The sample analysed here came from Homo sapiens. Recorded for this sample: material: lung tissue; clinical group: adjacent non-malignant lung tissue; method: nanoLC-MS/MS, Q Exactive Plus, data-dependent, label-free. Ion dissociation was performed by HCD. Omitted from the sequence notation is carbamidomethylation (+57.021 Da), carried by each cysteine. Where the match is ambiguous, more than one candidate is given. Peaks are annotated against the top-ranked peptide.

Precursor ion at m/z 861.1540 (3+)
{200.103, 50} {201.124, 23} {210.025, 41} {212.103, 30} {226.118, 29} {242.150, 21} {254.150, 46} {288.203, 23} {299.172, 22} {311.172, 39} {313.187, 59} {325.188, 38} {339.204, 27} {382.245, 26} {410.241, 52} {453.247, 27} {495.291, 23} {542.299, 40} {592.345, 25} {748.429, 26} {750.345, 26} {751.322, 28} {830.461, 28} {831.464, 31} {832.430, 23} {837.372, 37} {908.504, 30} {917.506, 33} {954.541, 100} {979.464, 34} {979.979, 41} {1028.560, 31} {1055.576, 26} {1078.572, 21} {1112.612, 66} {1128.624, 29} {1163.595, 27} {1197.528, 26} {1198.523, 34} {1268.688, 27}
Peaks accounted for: 954.541 y12+; 1055.576 y13+; 1112.612 y14+; 1268.688 y16+; 917.506 y23++; 254.150 b3+; 311.172 b4+; 410.241 b5+; 748.429 b9+; 201.124 y2-NH3+; 831.464 y21-H2O++; 908.504 y23-H2O++; 382.245 a5+; 226.118 int. PGA; 242.150 int. GAI; 299.172 int. GGIA; 325.188 int. VPGA; 339.204 int. PGAI; 453.247 int. PAAAAA; 495.291 int. PGIGGI
Top hit: GVPGVPGAIPGIGGIAGVGTPAAAAAAAAAAK 0.90
Elemental formula: C115H193N33O34; Calculated mass: 2580.4388 Da; Cleavages seen: 8 of 31; Protein: Elastin (ELN, P15502); Residues: 281-312; Order taken from the database: G1-P3, P6-I9, P10-A16, G17-V18, P21-K32